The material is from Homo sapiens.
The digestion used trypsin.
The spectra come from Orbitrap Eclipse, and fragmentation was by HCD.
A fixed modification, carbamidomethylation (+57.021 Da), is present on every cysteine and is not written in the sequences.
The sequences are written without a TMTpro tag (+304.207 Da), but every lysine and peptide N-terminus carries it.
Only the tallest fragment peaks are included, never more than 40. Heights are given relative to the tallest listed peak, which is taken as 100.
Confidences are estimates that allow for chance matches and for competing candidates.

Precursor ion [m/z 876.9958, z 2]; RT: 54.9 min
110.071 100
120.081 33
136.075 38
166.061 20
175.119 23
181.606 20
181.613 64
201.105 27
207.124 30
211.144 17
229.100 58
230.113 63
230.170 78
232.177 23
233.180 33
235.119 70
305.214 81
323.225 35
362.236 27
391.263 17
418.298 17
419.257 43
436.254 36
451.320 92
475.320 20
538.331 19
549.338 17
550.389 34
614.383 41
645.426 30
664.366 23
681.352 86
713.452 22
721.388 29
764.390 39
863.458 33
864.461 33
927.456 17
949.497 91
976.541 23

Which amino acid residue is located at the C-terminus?
It is lysine (K).

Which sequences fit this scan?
{"NFDM[+15.9949]VIVYK": "99%"}

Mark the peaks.
451.320: y1, 681.352: b3, 305.214: cleaved tag, 419.257: b1, 614.383: y2, 764.390: b4-64, 136.075: immonium Y, 864.461: b5-64 isotope, 120.081: immonium F, 863.458: b5-64, 976.541: b6-64, 713.452: y3, 538.331: a2, 927.456: b5, 391.263: a1

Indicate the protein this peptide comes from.
FACT complex subunit SPT16 (SUPT16H, Q9Y5B9), residues 854 to 862.

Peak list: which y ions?
y1, y2 and y3.

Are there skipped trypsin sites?
No site was missed.